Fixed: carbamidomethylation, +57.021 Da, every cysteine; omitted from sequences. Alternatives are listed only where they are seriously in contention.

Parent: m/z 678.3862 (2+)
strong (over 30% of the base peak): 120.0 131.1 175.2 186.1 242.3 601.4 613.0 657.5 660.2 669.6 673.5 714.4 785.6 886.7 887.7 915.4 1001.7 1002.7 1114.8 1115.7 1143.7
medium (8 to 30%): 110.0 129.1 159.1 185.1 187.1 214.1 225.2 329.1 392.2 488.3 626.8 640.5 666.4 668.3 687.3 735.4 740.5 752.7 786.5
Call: LQLDTAIIQQGR - 0.99
Molecular formula: C58H102N18O19
Calculated mass: 1354.7569 Da
Precursor error: +0.7 ppm
Intensity explained: 53%
Bond coverage: 8 of 11
Species: Toxoplasma gondii
Observed mass: 1354.758 Da
Annotated peaks: y1 (175.2), y4 (488.3), y5 (601.4), y6 (714.4), y7 (785.6), y8 (886.7), y9 (1001.7), y10 (1114.8), b2 (242.3), b2-NH3 (225.2), a2 or y2-H2O (214.1), precursor-H2O(2+) (669.6), y7 M+1 (786.5), y8 M+1 (887.7), y9 M+1 (1002.7), y10 M+1 (1115.7)

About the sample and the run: Biological source: Toxoplasma gondii. Cleaved with trypsin. The data come from Orbitrap Eclipse. MS2 resolution: low (0.5 m/z tolerance).